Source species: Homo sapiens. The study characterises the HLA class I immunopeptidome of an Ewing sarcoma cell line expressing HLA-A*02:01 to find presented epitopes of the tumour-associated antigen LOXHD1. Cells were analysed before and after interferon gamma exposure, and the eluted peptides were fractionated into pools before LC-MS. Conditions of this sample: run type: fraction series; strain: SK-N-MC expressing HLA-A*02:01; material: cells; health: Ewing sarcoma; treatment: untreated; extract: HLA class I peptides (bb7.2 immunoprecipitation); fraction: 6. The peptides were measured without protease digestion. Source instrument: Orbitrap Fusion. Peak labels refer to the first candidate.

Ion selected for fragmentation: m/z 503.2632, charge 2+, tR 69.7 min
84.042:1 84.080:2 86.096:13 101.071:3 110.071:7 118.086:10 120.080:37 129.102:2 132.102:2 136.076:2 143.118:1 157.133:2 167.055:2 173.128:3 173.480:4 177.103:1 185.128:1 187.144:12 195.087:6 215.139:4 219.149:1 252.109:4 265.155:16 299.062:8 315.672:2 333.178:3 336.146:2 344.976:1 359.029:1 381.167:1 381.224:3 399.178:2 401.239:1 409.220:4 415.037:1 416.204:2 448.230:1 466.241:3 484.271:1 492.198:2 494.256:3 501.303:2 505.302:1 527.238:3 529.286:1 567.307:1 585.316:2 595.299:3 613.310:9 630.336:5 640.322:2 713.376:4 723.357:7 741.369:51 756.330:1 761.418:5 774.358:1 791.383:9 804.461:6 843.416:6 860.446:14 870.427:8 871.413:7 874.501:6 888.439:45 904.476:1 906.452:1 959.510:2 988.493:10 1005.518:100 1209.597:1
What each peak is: 86.096 (imm. L/I), 101.071 (imm. Q), 110.071 (imm. H), 118.086 (y1), 120.080 (imm. F), 187.144 (a2), 195.087 (GH internal), 215.139 (b2), 252.109 (GHG internal), 265.155 (y2), 381.224 (a4), 399.178 (GHGF internal), 409.220 (b4), 448.230 (b5-H2O), 466.241 (b5), 494.256 (precursor-H2O++), 585.316 (a6), 595.299 (b6-H2O), 613.310 (b6), 713.376 (a7), 723.357 (b7-H2O), 741.369 (b7), 774.358 (y7-NH3), 791.383 (y7), 860.446 (a8), 870.427 (b8-H2O), 871.413 (b8-NH3), 888.439 (b8), 904.476 (y8), 1005.518 (precursor)
Interpretation: TLGHGFQFV
Certainty: 99%
Alternative assignments: -
PTMs: none
Formula: C48H68N12O12
Explained intensity: 79%
Cleavages seen: 7 of 8
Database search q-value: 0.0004
Source protein: Zinc finger protein 281 (ZNF281, Q9Y2X9)
Protein positions: 685-693
Species: Homo sapiens